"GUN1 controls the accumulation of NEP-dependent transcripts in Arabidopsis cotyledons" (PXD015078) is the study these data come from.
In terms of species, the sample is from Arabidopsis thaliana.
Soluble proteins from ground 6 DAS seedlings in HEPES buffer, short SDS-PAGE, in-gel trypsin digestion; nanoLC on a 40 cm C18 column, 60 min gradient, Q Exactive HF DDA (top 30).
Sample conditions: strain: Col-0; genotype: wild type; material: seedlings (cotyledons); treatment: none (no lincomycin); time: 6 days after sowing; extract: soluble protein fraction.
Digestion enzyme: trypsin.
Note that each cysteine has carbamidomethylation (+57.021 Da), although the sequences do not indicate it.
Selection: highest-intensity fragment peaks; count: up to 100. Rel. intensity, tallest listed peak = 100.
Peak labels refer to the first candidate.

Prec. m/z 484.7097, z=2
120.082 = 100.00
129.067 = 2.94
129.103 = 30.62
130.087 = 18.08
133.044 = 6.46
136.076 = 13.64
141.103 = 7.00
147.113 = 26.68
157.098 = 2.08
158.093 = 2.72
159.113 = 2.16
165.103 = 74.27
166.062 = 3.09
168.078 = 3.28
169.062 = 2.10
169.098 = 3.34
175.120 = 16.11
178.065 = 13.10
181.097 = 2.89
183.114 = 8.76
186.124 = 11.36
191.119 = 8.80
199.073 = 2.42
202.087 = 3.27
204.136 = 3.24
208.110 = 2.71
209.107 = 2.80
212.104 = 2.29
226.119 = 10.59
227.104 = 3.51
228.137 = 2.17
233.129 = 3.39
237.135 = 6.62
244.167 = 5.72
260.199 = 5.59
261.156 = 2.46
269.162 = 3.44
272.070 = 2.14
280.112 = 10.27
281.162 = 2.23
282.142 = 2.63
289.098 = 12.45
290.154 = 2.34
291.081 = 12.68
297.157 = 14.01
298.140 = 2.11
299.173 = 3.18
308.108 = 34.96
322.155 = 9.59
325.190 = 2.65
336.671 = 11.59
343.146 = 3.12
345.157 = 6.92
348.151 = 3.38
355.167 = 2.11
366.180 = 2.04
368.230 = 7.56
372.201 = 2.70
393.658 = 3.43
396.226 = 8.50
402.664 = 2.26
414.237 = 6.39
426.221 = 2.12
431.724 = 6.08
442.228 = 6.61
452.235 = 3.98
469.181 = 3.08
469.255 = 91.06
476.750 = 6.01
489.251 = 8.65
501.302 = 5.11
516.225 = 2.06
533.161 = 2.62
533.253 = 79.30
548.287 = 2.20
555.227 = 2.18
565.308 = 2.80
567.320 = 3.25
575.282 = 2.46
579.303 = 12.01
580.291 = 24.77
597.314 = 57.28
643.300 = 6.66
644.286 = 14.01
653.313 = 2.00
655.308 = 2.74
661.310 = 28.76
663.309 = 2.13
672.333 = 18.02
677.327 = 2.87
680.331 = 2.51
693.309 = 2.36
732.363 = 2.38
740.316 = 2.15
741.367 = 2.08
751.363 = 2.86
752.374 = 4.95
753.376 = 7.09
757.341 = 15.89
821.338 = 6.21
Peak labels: y1 (175.120), y2 (322.155), y4 (533.253), y5 (661.310), y6 (821.338), b2 (308.108), y1-NH3 (158.093), y3-CH4SO (372.201), y4-CH4SO (469.255), y4-NH3 (516.225), y5-CH4SO (597.314), y5-NH3 (644.286), y6-CH4SO (757.341), y6-NH3++ (402.664), a2 (280.112), imm. F (120.082), imm. C(cam) (133.044)
Putative IDs:
- FCQPNM[Oxidation]R (firm, 99%)
Mods: oxidation on M6
Share of listed intensity explained: 46%
Cleavages seen: 5 of 6
Protein's organism: Arabidopsis thaliana